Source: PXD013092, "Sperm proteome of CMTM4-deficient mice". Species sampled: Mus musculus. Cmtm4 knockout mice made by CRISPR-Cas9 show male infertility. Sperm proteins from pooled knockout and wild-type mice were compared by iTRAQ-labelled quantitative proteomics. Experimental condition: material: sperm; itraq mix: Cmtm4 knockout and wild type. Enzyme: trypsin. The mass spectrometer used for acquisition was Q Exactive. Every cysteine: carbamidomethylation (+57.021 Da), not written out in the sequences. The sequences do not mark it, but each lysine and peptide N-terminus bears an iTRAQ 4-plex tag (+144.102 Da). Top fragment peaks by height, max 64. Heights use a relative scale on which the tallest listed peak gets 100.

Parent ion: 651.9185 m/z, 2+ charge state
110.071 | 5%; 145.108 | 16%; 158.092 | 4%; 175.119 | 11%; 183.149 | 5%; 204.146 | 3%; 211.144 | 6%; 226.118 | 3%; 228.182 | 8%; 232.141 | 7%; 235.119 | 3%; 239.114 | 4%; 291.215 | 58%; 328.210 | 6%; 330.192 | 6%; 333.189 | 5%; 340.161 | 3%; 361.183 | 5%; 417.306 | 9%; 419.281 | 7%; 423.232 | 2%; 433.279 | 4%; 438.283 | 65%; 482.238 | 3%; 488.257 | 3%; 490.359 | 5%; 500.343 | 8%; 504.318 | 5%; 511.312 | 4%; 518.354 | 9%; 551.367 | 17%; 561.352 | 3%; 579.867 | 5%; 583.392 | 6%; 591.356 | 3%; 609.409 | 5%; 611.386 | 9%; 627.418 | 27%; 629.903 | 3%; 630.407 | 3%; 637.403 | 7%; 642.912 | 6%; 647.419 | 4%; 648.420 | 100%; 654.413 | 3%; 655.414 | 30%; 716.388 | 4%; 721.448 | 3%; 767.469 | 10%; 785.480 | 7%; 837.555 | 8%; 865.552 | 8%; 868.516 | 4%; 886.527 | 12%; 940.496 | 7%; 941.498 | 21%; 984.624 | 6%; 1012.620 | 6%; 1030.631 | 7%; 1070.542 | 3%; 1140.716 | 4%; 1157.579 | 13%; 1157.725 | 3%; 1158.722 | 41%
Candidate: KTHPLFK - 99%
PTMs: only the fixed ones
Calculated monoisotopic mass: 1301.8185 Da
Error: +3.0 ppm
Assigned peaks: 291.215 -> y1, 438.283 -> y2, 551.367 -> y3, 648.420 -> y4, 785.480 -> y5, 886.527 -> y6, 417.306 -> b1, 518.354 -> b2, 655.414 -> b3, 865.552 -> b5, 433.279 -> b5^2+, 1012.620 -> b6, 630.407 -> y4-H2O, 868.516 -> y6-H2O, 500.343 -> b2-H2O, 637.403 -> b3-H2O, 490.359 -> a2, 627.418 -> a3, 837.555 -> a5, 984.624 -> a6, 642.912 -> prec-H2O^2+, 183.149 -> PL-CO internal, 211.144 -> PL internal, 235.119 -> HP internal, 239.114 -> TH internal, 110.071 -> imm H, 145.108 -> tag ion